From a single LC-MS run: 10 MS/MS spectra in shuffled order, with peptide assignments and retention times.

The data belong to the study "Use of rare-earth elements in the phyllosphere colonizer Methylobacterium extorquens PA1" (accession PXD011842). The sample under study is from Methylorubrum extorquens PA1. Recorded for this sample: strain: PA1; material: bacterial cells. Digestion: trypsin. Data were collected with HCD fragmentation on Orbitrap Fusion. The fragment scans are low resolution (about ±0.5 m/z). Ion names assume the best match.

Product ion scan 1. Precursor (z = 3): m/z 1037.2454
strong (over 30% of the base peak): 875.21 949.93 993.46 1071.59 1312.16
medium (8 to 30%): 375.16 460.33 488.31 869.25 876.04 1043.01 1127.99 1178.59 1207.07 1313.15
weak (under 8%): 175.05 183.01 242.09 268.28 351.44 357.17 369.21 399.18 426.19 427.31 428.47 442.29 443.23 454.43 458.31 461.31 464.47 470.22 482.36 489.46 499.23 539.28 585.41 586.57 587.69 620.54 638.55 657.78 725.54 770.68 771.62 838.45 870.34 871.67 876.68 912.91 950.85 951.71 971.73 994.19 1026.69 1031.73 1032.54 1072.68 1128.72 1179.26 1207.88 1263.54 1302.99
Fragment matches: y26+++ 875.21; y21++ 1071.59; y19++ 993.46; y26++ 1312.16; y18++ 949.93; y22++ 1127.99; b5 488.31; y26-H2O+++ or y26-NH3+++ 869.25; y20++ 1043.01; b4 375.16; a5 460.33; y23++ 1178.59; b5-H2O 470.22; b4-H2O 357.17; y3 369.21; y1 175.05; y8 876.68; b11 1026.69; b3-H2O 242.09; b5 iso1 489.46; b6 585.41
Proposed sequence: GSDDIPLGTLGVSPGPVLMEAARPVLVVPPR - 0.99
RT (min): 104.2

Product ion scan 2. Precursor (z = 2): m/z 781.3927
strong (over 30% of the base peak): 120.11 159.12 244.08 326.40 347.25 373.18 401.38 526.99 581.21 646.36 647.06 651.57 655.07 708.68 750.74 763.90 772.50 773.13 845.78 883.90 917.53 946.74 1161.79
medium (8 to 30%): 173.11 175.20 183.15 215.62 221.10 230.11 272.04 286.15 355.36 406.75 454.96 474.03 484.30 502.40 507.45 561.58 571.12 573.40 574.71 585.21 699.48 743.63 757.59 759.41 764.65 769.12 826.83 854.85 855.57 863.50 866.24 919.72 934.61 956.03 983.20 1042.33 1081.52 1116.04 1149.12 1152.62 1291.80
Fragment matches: parent-H2O++ 772.50; imm. F 120.11; y6 708.68; y11++ 655.07; y7 845.78; y10 1161.79; y8 946.74; b4 401.38; y3 347.25; y8++ 474.03; y5 561.58; y11-NH3 1291.80; b7-H2O 699.48; y1 175.20; b5-H2O 484.30; b5 502.40; b2 183.15
Proposed sequence: (pyro)-QAAFTNTHFLTATR - 0.99
RT (min): 66.7

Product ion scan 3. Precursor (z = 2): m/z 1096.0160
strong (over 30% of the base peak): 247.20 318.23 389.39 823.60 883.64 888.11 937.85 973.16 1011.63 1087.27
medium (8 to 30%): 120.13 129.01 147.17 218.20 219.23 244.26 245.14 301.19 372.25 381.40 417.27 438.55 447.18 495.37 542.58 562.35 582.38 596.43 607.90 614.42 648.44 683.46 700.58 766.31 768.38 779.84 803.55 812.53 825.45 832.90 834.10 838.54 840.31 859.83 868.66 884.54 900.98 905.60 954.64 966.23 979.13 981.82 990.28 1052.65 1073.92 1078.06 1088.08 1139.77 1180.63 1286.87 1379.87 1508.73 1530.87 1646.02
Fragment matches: y18++ 973.16; parent-H2O++ 1087.27; b2 247.20; y9 883.64; b3 318.23; y15++ 823.60; y10 1011.63; y16++ 888.11; a4 389.39; y17++ 937.85; y7 683.46; y12 1286.87; y11 1139.77; y6 582.38; y2 218.20; b8 905.60; y5 495.37; y14 1530.87; b12 1379.87; y8 812.53; b4 417.27; y1 147.17; y3 381.40; y9 iso1 884.54; b9 1052.65; b13 1508.73; y4 438.55; y15 1646.02; y14++ 766.31; b10 1180.63
Proposed sequence: FVAVEDDEFKQAETSGGYAK - 0.99
RT (min): 53.1

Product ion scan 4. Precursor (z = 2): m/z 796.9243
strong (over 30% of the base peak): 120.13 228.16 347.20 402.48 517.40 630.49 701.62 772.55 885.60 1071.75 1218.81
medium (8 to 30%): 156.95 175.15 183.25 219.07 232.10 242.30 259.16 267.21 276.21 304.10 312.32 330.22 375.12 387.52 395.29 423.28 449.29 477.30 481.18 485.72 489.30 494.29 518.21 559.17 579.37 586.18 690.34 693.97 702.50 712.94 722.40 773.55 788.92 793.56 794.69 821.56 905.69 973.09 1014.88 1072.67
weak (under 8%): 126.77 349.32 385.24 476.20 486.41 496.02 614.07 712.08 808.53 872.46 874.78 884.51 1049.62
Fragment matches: y11 1071.75; y8 772.55; y7 701.62; y4 402.48; b3 228.16; y6 630.49; y9 885.60; imm. F 120.13; y12 1218.81; y5 517.40; y2 232.10; b4 375.12; a5 494.29; y11 iso1 1072.67; b8 821.56; y1 175.15; y5 iso1 518.21; b6 579.37; a8 793.56; b7-H2O 690.34; y8 iso1 773.55; y7 iso1 702.50; y10 1014.88; y4-NH3 385.24; b9-H2O 874.78
Proposed sequence: VGAFFGELAALDGIGR - 0.99
RT (min): 100.7

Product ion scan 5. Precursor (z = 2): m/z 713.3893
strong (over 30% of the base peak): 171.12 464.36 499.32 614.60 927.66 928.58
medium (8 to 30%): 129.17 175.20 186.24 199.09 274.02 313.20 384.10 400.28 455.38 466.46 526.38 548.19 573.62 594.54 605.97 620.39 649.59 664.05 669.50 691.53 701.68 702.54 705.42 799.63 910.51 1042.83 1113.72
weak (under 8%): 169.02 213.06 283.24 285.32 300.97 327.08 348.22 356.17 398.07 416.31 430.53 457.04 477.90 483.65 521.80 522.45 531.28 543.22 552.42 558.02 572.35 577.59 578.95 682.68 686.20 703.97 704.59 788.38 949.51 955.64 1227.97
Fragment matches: y8 927.66; y8++ 464.36; b5 499.32; y8 iso1 928.58; a2 171.12; y11++ 614.60; b2 199.09; b3 313.20; y9 1042.83; y6 701.68; y10 1113.72; y12++ 664.05; y8-NH3 910.51; y8-H2O++ 455.38; y1-H2O 129.17; b4 384.10; y4 531.28; y3 416.31; y9++ 521.80; parent-H2O++ 704.59; a3 285.32
Proposed sequence: VVNADPEIGDRLK - 0.99
RT (min): 37.7

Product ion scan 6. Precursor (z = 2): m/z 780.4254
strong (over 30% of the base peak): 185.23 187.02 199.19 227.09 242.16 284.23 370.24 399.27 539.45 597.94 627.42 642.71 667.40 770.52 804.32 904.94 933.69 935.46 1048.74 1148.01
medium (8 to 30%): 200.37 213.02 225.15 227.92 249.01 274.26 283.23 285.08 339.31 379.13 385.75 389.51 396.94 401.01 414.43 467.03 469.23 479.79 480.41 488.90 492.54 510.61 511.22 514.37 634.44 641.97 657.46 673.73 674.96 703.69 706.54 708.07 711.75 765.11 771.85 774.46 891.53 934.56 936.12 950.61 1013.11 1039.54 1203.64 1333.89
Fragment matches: b2 227.09; y7 770.52; a2 199.19; y12++ 667.40; b3 284.23; y9 1048.74; b6 627.42; y8 933.69; y10 1148.01; y6 673.73; parent-H2O++ 771.85; y12 1333.89; y3 389.51; y8 iso1 934.56; y7++ 385.75
Proposed sequence: LLGEVDYPNAVTLR - 0.99
RT (min): 72.1

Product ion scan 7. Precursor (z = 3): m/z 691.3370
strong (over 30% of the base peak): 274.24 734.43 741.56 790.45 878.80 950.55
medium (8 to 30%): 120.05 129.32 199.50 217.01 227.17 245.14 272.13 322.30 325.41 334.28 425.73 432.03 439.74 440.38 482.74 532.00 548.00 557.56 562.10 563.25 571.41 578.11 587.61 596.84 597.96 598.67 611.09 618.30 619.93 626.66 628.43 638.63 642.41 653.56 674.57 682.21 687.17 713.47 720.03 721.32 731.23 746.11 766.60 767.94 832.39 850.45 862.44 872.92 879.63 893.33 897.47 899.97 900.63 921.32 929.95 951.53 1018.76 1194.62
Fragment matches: y2 274.24; y9 950.55; b7 741.56; y8 790.45; b14++ 734.43; y11++ 597.96; b17++ 899.97; y17++ 929.95; b6 628.43; y11 1194.62; y14++ 766.60; imm. F 120.05; y9 iso1 951.53; b10++ or b16+++ 562.10
Proposed sequence: GRLDVSLHPFC(cam)GGATDDVR - 0.99
RT (min): 52.2

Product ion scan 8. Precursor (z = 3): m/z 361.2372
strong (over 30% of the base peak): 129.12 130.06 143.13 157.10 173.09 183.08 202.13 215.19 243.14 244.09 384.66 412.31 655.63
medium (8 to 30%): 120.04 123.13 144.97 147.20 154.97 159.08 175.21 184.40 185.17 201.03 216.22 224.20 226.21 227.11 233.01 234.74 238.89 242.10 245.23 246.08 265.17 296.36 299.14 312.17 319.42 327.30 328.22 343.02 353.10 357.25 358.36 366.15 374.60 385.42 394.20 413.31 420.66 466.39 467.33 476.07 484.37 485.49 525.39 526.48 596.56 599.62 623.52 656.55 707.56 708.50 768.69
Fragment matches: y1-H2O 129.12; y2 244.09; y6 655.63; a2 215.19; b2 or b5++ 243.14; y7++ 384.66; y6 iso1 656.55; y1 147.20; y3 357.25; y6++ 328.22; y4 485.49; b6++ 299.14; y4-H2O 467.33; b5 484.37
Proposed sequence: LEALGLKLPK - 0.99
RT (min): 56.1

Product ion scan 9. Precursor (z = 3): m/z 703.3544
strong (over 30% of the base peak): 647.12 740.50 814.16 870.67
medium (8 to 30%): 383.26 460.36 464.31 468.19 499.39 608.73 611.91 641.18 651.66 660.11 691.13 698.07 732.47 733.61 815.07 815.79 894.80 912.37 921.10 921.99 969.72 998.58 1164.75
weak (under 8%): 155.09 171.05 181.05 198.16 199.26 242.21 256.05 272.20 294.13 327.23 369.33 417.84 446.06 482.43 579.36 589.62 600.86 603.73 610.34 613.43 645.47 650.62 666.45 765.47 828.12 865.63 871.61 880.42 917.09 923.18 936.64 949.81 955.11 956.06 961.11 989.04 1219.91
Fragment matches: y18+++ 647.12; y15++ 814.16; y14++ 740.50; y16++ 870.67; y17++ 921.10; y13++ 691.13; y18++ 969.72; y4 464.31; b15++ 765.47; y5 579.36; b5 482.43; b18++ 917.09; b2 171.05; b4 369.33
Proposed sequence: IGPTLFVNDSKATNADSTEK - 0.99
RT (min): 49.6

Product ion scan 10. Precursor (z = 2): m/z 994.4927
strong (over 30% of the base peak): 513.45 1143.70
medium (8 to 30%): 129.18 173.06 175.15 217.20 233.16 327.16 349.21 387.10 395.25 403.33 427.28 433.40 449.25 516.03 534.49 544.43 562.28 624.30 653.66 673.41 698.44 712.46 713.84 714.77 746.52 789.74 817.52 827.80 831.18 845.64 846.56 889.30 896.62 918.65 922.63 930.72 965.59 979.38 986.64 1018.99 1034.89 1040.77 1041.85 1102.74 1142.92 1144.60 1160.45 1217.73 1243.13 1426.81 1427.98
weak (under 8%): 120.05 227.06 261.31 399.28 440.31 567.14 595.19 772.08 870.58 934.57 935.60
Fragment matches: y9 1143.70; y4 513.45; b5 562.28; y9 iso1 1144.60; b8 845.64; a2 233.16; y1 175.15; a5 534.49; y6 789.74; b5-H2O 544.43; b8 iso1 846.56; y12 1426.81; y7 918.65; b7 746.52; b4 433.40; y3-NH3 399.28; b2 261.31
Proposed sequence: FLGDEPSVPQEFEPQLR - 0.99
RT (min): 79.9